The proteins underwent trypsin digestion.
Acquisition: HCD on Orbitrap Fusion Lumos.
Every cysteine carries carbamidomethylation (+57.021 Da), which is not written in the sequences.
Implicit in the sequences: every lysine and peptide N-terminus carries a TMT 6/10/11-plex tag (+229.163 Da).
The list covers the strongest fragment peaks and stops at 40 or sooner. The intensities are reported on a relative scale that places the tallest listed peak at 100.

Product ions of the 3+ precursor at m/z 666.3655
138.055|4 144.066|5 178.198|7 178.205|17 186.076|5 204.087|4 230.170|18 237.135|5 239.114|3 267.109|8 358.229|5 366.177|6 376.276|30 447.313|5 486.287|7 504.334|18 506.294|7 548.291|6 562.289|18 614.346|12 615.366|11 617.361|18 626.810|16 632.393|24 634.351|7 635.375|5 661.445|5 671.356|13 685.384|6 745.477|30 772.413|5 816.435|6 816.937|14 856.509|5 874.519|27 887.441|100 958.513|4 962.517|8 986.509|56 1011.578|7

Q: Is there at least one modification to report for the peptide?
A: The answer is no.

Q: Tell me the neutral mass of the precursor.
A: That works out to 1996.075 Da: (m/z − 1.00728) × 3.

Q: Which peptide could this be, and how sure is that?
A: QQQASDVHELQQK (confident, 99%)

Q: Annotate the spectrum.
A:
| m/z | ion |
|---|---|
| 376.276 | y1 |
| 504.334 | y2 |
| 632.393 | y3 |
| 745.477 | y4 |
| 874.519 | y5 |
| 1011.578 | y6 |
| 506.294 | y6 2+ |
| 358.229 | b1 |
| 486.287 | b2 |
| 614.346 | b3 |
| 685.384 | b4 |
| 772.413 | b5 |
| 887.441 | b6 |
| 986.509 | b7 |
| 562.289 | b8 2+ |
| 626.810 | b9 2+ |
| 615.366 | y3-NH3 |
| 856.509 | y5-H2O |
| 958.513 | a7 |
| 237.135 | int(VH) |
| 239.114 | int(HE-CO) |
| 267.109 | int(HE) |
| 366.177 | int(VHE) |
| 230.170 | intact tag |

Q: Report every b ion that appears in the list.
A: b1, b2, b3, b4, b5, b6, b7, b8 and b9.

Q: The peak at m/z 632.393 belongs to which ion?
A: The peak at m/z 632.393 is the ion y3, which here means the last 3 residues (QQK), charge 1+.

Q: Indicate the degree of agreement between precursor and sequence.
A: The expected m/z is 666.3654, making the error +0.2 ppm.